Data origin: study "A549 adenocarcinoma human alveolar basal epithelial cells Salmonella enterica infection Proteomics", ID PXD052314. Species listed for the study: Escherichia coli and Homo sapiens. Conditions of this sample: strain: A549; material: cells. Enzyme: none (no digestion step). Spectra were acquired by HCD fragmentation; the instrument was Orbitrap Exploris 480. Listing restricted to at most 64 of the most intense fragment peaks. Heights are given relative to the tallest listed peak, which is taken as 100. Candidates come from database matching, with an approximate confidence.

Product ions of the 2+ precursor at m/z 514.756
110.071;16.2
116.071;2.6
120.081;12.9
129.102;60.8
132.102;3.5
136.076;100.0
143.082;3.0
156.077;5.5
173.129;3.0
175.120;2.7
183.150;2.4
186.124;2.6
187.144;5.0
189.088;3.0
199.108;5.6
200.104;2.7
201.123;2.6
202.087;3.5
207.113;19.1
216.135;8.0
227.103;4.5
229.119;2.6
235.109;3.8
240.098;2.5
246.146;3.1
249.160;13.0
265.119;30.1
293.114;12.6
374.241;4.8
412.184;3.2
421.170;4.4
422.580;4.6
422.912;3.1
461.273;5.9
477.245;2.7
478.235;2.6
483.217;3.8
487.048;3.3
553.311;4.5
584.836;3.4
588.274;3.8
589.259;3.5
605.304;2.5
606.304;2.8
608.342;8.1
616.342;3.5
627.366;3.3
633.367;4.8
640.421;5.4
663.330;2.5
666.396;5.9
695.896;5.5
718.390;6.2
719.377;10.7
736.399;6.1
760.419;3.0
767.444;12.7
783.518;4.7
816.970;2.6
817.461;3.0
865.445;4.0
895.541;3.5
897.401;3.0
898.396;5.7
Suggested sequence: YEQFSKNI
Match probability: 0.99
Calculated monoisotopic mass: 1027.4975 Da
Share of listed intensity explained: 50%
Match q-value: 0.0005
Organism: Homo sapiens
Peak labels: 132.10 y1 | 246.15 y2 | 374.24 y3 | 461.27 y4 | 608.34 y5 | 736.40 y6 | 865.45 y7 | 293.11 b2 | 421.17 b3 | 229.12 y2-NH3 | 718.39 y6-H2O | 719.38 y6-NH3 | 265.12 a2 | 207.11 internal FS-CO | 216.14 internal SK | 235.11 internal FS | 477.25 internal FSKN | 120.08 imm F | 136.08 imm Y